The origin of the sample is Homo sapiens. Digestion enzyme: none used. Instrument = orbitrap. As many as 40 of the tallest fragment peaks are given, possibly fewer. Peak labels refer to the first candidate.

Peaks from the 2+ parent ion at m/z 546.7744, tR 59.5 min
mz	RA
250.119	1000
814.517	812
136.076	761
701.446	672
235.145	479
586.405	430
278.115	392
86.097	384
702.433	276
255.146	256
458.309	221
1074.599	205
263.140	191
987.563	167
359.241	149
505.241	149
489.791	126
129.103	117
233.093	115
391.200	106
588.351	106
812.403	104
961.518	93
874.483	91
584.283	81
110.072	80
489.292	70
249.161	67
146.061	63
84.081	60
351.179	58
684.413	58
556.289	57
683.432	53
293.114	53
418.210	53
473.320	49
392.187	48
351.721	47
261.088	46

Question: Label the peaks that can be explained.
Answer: 255.146 y2 +HV; 418.210 y3 +Y; 505.241 y4 +S; 263.140 b2 +VY; 392.187 b3 +E; 812.403 y7-H2O; 235.145 a2; 584.283 internal PVSYH; 110.072 imm. H; 136.076 imm. Y

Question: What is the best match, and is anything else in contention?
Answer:
1) VYEPVSYHV | very high, 99%

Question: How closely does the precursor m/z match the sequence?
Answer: Calc. m/z 546.7717, error +5.0 ppm.

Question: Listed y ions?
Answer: y2, y3 and y4.

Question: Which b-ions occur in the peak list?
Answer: b2 and b3.

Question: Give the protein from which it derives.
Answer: Ezrin (EZR, P15311), residues 477 to 485.